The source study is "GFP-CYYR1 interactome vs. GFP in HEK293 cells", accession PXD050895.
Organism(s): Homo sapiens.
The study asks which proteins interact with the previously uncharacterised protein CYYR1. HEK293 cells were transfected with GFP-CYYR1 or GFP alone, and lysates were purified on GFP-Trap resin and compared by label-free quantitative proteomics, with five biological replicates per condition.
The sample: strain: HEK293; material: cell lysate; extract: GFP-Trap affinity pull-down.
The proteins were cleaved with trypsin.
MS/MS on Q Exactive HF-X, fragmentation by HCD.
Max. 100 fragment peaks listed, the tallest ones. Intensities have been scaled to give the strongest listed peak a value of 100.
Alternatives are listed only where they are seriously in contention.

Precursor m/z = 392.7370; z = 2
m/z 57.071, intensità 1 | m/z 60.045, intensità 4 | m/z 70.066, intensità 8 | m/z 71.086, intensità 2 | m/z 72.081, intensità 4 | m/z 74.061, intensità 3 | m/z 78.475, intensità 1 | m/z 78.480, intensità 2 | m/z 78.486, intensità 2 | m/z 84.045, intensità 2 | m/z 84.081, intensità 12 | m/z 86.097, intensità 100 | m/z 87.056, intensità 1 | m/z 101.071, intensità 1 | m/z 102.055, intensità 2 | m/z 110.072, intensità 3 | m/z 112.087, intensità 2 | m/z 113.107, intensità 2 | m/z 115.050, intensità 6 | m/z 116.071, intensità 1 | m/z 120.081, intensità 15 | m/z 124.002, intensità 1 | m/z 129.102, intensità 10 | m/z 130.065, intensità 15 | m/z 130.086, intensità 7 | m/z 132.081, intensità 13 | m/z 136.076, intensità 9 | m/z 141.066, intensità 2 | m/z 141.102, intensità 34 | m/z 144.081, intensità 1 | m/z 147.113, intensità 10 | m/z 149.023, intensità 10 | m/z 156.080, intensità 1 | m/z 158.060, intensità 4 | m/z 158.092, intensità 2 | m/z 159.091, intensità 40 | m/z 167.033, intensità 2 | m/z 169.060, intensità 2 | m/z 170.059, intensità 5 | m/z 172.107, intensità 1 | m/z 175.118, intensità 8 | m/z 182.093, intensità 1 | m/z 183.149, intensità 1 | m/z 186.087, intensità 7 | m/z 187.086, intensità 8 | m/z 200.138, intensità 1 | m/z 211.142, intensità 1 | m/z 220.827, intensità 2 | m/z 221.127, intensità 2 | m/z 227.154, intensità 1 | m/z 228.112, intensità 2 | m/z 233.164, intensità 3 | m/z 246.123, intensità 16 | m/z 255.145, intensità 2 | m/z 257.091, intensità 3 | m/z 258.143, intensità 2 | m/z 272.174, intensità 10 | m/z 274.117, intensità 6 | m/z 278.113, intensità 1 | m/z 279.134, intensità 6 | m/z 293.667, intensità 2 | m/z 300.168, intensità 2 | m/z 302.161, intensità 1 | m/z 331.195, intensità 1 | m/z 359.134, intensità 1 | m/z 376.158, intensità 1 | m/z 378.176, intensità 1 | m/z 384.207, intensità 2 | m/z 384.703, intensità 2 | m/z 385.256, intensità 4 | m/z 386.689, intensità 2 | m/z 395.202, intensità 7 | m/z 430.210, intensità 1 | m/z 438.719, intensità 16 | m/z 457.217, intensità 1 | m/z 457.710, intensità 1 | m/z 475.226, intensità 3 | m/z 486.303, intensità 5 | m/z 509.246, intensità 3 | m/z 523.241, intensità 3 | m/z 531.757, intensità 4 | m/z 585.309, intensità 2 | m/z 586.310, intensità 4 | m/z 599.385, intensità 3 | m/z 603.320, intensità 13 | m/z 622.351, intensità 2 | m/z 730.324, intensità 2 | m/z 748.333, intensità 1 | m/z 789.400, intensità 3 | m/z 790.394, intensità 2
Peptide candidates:
1) ANLTLPR (confidence 0.98)
Mods: none | Elemental formula: C34H61N11O10 | Theoretical neutral mass: 783.4603 Da | Error: -1.1 ppm | Explained intensity: 30% | Cleavages seen: 5 of 6 | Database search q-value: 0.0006 | Organism: Homo sapiens | Precursor neutral mass: 783.459 Da | Residues the ladder does not order: A1-N2
Annotated peaks:
86.097  imm. L/I
272.174  y(2)
70.066  imm. P
175.118  y(1)
186.087  b(2)
486.303  y(4)
385.256  y(3)
74.061  imm. T
599.385  y(5)
158.092  a(2)
169.060  b(2)-NH3
255.145  y(2)-NH3
112.087  imm. R-NH3
87.056  imm. N